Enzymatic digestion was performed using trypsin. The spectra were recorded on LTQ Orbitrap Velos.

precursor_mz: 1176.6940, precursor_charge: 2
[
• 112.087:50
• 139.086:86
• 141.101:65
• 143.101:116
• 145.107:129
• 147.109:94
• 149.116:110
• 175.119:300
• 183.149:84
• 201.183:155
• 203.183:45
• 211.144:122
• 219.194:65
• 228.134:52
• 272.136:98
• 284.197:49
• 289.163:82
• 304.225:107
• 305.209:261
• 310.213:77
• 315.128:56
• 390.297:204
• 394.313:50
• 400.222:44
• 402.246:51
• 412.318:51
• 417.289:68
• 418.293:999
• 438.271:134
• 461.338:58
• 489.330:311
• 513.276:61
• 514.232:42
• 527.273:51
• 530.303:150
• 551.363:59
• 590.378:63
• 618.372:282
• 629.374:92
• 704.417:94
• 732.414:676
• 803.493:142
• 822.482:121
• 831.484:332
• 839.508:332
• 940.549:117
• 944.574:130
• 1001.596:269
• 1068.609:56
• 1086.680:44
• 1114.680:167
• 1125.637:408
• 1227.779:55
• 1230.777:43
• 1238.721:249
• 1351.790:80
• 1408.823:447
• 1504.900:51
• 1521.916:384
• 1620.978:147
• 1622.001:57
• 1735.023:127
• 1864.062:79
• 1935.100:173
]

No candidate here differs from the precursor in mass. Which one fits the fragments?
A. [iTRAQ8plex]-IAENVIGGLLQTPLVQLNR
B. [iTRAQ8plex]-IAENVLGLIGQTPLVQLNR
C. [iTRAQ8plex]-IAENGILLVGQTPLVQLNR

Choose B, [iTRAQ8plex]-IAENVLGLIGQTPLVQLNR.

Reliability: 99%
Matched peaks: 418.293 b1 | 732.414 b4 | 1408.823 y13 | 1125.637 y10 | 1521.916 y14 | 831.484 b5 | 839.508 y7 | 489.330 b2 | 175.119 y1 | 618.372 b3 | 1001.596 b7 | 1238.721 y11 | 390.297 a1 | 1935.100 y18 | 1114.680 b8 | 530.303 y4 | 1620.978 y15 | 803.493 a5 | 438.271 int PLVQ | 944.574 b6 | 1735.023 y16 | 211.144 int PL | 822.482 y7-NH3 | 940.549 y8 | 272.136 y2-NH3 | 629.374 y5 | 183.149 int PL-CO | 289.163 y2 | 1351.790 y12 | 1864.062 y17 | 310.213 int PLV | 590.378 a3 | 513.276 y4-NH3 | 461.338 a2 | 1068.609 y9 | 315.128 int AEN | 1227.779 b9 | 228.134 int VQ | 1504.900 y14-NH3 | 402.246 y3 | 112.087 Imm-R-NH3 | 284.197 int LGL | 400.222 int IGQT | 1086.680 a8